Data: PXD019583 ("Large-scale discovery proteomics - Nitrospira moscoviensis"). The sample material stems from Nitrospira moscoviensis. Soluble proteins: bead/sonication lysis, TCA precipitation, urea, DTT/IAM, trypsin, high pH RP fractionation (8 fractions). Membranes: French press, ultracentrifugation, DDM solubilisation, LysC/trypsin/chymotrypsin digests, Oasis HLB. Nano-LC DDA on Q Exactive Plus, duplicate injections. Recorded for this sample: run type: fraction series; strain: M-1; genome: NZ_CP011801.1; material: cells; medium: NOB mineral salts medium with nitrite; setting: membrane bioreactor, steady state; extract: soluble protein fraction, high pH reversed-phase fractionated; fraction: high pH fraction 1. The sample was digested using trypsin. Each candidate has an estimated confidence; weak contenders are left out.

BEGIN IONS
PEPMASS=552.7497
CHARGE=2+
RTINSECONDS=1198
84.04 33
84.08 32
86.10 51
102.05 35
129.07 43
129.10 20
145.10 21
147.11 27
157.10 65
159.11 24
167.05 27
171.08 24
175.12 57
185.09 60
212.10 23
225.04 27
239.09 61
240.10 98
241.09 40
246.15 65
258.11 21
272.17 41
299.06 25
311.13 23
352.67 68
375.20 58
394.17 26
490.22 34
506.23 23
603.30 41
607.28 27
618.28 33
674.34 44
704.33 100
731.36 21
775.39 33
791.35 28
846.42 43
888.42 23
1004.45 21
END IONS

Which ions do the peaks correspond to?
704.33 [y6]; 352.67 [y6^2]; 375.20 [y3]; 175.12 [y1]; 102.05 [a1]; 84.04 [immonium E-H2O]; 607.28 [y5]; 888.42 [y8]; 506.23 [y4]

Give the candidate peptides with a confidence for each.
ESPSPTMAER
Estimated confidence: 99%
Not ruled out: nothing close

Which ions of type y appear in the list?
y1, y3, y4, y5, y6 and y8.

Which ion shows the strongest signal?
That's y6 at m/z 704.33, in other words the last 6 residues (PTMAER), charge 1+.

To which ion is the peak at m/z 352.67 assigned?
The signal at m/z 352.67 is annotated y6^2: the last 6 residues (PTMAER), charge 2+.

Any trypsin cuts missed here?
It has none.